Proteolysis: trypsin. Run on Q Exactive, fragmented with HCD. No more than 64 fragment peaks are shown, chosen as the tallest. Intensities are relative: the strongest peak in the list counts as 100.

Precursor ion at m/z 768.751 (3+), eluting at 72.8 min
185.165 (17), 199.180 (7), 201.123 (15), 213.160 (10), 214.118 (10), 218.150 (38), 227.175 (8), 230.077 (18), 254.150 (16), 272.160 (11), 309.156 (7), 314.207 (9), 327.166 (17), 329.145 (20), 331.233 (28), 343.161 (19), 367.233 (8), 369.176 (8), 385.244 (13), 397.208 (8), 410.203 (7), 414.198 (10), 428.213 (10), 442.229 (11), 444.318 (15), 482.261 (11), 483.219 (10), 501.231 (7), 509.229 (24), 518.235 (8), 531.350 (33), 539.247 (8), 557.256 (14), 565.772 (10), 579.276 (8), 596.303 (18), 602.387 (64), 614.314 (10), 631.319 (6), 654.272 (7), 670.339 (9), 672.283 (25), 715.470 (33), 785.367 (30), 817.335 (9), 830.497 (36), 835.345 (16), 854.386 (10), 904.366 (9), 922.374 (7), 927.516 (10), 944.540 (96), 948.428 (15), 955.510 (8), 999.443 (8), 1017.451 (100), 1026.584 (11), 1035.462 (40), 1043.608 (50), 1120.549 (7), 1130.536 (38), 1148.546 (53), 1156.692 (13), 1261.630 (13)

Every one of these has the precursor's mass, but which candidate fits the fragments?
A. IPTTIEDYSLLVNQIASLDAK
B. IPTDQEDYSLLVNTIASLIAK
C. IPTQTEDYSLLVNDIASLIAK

C. b and y ion matches: 1 for A, 6 for B and 16 for C.

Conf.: 0.99
Matched peaks: 1017.451 [b9-H2O] | 944.540 [y9] | 602.387 [y6] | 1148.546 [b10] | 1043.608 [y10] | 1035.462 [b9] | 218.150 [y2] | 1130.536 [b10-H2O] | 830.497 [y8] | 531.350 [y5] | 715.470 [y7] | 785.367 [b7] | 331.233 [y3] | 672.283 [internal-PTQTED] | 329.145 [internal-VND] | 343.161 [internal-NDI] | 230.077 [internal-ND] | 327.166 [internal-PTQ] | 185.165 [internal-LV-CO] | 254.150 [internal-IAS-H2O] | 948.428 [b8] | 444.318 [y4] | 201.123 [y2-NH3] | 557.256 [internal-PTQTE] | 1156.692 [y11] | 385.244 [internal-IASL] | 1261.630 [b11] | 272.160 [internal-IAS] | 1026.584 [y10-NH3] | 442.229 [internal-LVND] | 927.516 [y9-NH3] | 428.213 [internal-PTQT] | 214.118 [internal-VN] | 213.160 [internal-LV] | 414.198 [internal-NDIA] | 314.207 [y3-NH3] | 670.339 [b6] | 227.175 [internal-LL] | 309.156 [internal-PTQ-H2O] | 1120.549 [a10] | 199.180 [internal-LL-CO]